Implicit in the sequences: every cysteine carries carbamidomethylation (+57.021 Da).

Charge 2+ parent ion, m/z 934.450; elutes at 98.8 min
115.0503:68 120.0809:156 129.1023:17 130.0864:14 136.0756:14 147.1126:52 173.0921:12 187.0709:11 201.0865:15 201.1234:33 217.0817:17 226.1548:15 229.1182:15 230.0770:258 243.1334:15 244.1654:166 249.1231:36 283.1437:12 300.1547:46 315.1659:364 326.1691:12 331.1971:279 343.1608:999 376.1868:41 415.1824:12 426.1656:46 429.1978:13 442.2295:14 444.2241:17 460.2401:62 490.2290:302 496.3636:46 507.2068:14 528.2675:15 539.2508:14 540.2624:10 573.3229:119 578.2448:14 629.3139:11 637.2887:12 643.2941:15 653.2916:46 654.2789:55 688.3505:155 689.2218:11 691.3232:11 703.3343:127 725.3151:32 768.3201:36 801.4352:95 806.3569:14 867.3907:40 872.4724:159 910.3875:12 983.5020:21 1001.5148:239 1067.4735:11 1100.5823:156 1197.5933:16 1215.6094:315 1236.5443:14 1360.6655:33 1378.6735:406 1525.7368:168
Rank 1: [Carbamyl]-ADLFYDVEALDLESPK
Conf.: 99%
Mods: carbamylation on the N-terminus; Elemental formula: C84H126N18O30; Explained intensity: 91%; Bond coverage: 15 of 15; Protein: Histidine-rich glycoprotein (HRG, P04196); Protein positions: 220-235; Taxon: Homo sapiens; Measured neutral mass: 1866.885 Da; Order taken from the database: none
Assignments: 147.1126 (y1); 244.1654 (y2); 331.1971 (y3); 460.2401 (y4); 573.3229 (y5); 688.3505 (y6); 801.4352 (y7); 872.4724 (y8); 1001.5148 (y9); 1100.5823 (y10); 1215.6094 (y11); 1378.6735 (y12); 1525.7368 (y13); 115.0503 (b1); 230.0770 (b2); 343.1608 (b3); 490.2290 (b4); 653.2916 (b5); 768.3201 (b6); 867.3907 (b7); 1067.4735 (b9); 129.1023 (y1-H2O); 130.0864 (y1-NH3); 226.1548 (y2-H2O); 442.2295 (y4-H2O); 983.5020 (y9-H2O); 1197.5933 (y11-H2O); 1360.6655 (y12-H2O); 315.1659 (a3); 173.0921 (int. EA-CO); 201.0865 (int. EA); 201.1234 (int. DL-CO); 217.0817 (int. ES); 229.1182 (int. DL); 243.1334 (int. LE); 300.1547 (int. VEA); 376.1868 (int. DLF); 415.1824 (int. DVEA); 426.1656 (int. FYD); 429.1978 (int. EALD); 507.2068 (int. YDVE); 539.2508 (int. DLFY); 120.0809 (immonium F); 136.0756 (immonium Y)

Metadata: Derived from Homo sapiens. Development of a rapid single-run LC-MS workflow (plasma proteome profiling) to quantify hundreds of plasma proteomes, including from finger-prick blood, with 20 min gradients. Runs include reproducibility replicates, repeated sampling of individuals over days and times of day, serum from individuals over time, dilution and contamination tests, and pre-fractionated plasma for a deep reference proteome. Sample details: extract: depleted plasma, basic reversed-phase peptide fraction; fraction: 6. The protease used was trypsin. Fragmentation mode: HCD.